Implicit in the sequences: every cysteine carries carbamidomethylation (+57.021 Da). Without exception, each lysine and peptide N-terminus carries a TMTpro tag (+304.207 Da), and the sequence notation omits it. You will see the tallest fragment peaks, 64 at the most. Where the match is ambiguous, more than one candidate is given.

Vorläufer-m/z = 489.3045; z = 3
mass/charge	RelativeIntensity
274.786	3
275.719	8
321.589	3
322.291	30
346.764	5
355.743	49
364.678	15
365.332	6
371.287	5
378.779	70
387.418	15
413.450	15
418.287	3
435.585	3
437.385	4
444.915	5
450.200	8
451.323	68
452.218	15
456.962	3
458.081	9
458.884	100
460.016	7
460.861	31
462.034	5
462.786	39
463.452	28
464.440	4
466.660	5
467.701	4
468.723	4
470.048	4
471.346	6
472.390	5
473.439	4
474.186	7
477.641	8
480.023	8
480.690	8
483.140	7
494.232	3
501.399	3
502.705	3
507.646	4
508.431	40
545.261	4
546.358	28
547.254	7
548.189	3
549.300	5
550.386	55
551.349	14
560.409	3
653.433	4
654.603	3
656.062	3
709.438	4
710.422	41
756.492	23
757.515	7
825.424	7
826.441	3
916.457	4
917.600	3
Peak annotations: 418.287 = b1, 451.323 = y1, 546.358 = b2, 550.386 = y2, 710.422 = y3, 756.492 = b4
Matches: {"LQPLCVK": "very high, 99%"}
Backbone bonds with an ion: 5 of 6
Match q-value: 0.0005
Observed mass: 1464.892 Da

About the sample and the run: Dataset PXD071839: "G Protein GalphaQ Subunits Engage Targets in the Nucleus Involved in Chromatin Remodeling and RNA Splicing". Sample origin: Homo sapiens. Recorded for this sample: strain: HEK293A; material: cells; extract: streptavidin pulldown of biotinylated proteins; multiplexed conditions: Galphaq(Q209L)-TurboID, Galphaq(wild type)-TurboID, TurboID-CaaX control. The peptides result from digestion with trypsin. Peptides were fragmented with CID and the spectra were recorded on Orbitrap Fusion.